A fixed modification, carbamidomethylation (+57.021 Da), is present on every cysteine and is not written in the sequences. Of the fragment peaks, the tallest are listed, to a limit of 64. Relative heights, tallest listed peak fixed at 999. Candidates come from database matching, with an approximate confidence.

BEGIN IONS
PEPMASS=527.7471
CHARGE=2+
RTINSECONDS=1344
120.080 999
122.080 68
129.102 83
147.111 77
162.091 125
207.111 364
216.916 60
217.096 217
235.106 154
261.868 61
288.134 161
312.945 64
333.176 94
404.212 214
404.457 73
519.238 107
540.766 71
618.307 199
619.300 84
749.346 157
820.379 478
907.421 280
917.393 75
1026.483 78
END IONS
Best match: FSAMVDAGEK
Assignment confidence: confident, 99%
Monoisotopic mass: 1053.4801 Da
Precursor error: -0.4 ppm
Explained intensity: 83%
Bond coverage: 8 of 9
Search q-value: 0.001
Neutral mass: 1053.480 Da
Order not fixed by the main ion series: G8-E9
Fragment assignments:
F immonium 120.080
y8 820.379
a2 207.111
y9 907.421
b2-H2O 217.096
y4 404.212
y6 618.307
b3-H2O 288.134
y7 749.346
b2 235.106
y5 519.238
y3 333.176
y1-H2O 129.102
y1 147.111

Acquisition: Peptides were generated by digestion with trypsin. The measurements used Orbitrap Exploris 480 as the mass spectrometer and HCD for fragmentation.